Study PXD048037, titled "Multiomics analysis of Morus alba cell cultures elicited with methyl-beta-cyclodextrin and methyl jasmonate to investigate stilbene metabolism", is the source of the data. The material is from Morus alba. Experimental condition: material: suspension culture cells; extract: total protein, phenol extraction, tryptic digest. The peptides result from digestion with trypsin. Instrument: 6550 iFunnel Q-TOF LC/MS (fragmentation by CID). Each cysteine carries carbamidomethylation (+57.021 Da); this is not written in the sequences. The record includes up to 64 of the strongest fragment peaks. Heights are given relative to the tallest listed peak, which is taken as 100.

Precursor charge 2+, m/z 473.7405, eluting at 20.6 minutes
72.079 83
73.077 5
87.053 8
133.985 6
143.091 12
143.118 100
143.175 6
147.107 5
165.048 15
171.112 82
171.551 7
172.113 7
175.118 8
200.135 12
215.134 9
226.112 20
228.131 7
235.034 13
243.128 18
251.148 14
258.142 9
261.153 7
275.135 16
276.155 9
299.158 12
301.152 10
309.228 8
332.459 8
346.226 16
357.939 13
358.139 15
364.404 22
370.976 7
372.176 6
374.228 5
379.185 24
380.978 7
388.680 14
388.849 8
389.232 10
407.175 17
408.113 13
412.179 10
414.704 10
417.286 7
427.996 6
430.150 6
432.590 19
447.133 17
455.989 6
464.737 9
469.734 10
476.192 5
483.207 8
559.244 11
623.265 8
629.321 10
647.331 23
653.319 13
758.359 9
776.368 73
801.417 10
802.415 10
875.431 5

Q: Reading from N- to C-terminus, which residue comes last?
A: That is lysine (K).

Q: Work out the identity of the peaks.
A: 276.155 = y2, 389.232 = y3, 647.331 = y5, 776.368 = y6, 388.680 = y6 2+, 875.431 = y7, 171.112 = b2, 258.142 = y2-H2O, 629.321 = y5-H2O, 758.359 = y6-H2O, 653.319 = b6-H2O, 143.118 = a2, 464.737 = prec-H2O 2+, 372.176 = int. EEL, 72.079 = Imm-V

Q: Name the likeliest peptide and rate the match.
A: AVEEELEK - 0.95

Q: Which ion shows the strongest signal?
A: The signal at m/z 143.118 is annotated a2: the first 2 residues (AV), charge 1+, minus CO.

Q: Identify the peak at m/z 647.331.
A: The annotation at m/z 647.331 is y5, which stands for the last 5 residues (EELEK), charge 1+.